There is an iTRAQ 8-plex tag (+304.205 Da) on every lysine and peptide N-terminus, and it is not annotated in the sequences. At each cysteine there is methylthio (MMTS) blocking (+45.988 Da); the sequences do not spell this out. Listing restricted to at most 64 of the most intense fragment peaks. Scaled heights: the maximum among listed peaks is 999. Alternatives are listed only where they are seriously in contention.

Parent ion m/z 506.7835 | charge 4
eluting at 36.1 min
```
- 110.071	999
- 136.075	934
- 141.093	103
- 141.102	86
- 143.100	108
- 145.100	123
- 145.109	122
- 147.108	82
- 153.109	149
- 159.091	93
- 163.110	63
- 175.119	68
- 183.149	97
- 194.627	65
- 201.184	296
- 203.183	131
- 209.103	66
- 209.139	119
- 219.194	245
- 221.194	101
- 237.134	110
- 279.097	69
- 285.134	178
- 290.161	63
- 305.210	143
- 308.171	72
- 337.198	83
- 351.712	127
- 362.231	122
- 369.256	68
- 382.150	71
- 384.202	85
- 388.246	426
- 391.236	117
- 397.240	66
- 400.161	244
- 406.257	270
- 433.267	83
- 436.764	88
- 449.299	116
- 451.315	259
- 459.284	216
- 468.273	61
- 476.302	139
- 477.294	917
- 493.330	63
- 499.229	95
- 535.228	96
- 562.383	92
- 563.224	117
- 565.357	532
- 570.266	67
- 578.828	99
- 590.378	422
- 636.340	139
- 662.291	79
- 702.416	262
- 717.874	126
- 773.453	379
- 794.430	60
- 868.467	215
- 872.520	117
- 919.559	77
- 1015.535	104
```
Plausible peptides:
#1 TALYDFHVAHGGK (confidence 99%)
Modified residues: only the fixed ones
Elemental formula: C79[13C]14H142N24[15N]2O24
Calculated mass: 2023.1101 Da
Observed mass: 2023.105 Da
Stretches of unproven order: none
Annotated peaks:
110.071	H immonium
136.075	Y immonium
209.103	internal AH
209.139	internal HV-CO
237.134	internal HV
279.097	internal YD
285.134	internal FH
305.210	whole tag
308.171	internal HVA
337.198	y7^3
351.712	y4^2
384.202	internal FHV
400.161	internal DFH
406.257	b1
436.764	y6^2
449.299	a2
451.315	y1
459.284	b2-H2O
477.294	b2
499.229	internal DFHV
562.383	a3
563.224	internal YDFH
565.357	y3
578.828	y8^2
590.378	b3
636.340	y9^2
702.416	y4
717.874	y10^2
773.453	y5
868.467	b5
872.520	y6
1015.535	b6

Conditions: Organism(s): Triticum aestivum. The protease here was trypsin. The measurements were made on Q Exactive HF.